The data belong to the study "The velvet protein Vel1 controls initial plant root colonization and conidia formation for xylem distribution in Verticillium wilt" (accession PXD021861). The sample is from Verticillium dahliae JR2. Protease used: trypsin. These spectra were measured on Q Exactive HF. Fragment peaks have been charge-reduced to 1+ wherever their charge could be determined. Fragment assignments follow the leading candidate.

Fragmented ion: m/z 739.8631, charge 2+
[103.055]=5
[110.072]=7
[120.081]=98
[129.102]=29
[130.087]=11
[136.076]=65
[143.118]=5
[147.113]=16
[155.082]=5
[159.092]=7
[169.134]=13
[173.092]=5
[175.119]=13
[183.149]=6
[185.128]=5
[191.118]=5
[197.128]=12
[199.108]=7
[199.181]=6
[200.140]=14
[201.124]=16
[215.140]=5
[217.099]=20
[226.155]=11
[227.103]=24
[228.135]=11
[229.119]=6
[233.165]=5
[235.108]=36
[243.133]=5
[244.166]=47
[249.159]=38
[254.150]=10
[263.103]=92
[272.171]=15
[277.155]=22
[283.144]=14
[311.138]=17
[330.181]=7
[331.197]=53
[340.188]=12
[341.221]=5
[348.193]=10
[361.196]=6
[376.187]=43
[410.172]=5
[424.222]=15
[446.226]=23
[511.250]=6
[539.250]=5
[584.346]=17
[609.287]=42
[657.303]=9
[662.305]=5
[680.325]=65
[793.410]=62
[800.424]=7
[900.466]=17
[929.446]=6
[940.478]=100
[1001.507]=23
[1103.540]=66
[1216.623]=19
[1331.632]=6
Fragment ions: {"147.113": "y1 +K", "244.166": "y2 +P", "331.197": "y3 +S", "446.226": "y4 +D", "609.287": "y5 +Y", "680.325": "y6 +A", "793.410": "y7 +L", "940.478": "y8 +F", "1103.540": "y9 +Y", "1216.623": "y10 +L", "263.103": "b2 +FD", "376.187": "b3 +L", "539.250": "b4 +Y", "129.102": "y1-H2O", "130.087": "y1-NH3", "226.155": "y2-H2O", "235.108": "a2", "348.193": "a3", "185.128": "int(LA)", "201.124": "int(DL-CO)", "229.119": "int(DL)", "249.159": "int(LY-CO)", "277.155": "int(LY)", "283.144": "int(YF-CO)", "311.138": "int(YF)", "424.222": "int(LYF)", "120.081": "F immonium", "136.076": "Y immonium"}
Interpretation: FDLYFLAYDSPK (almost certain)
Calculated monoisotopic mass: 1477.7129 Da | Share of listed intensity explained: 75% | Residues the ladder does not order: F1-D2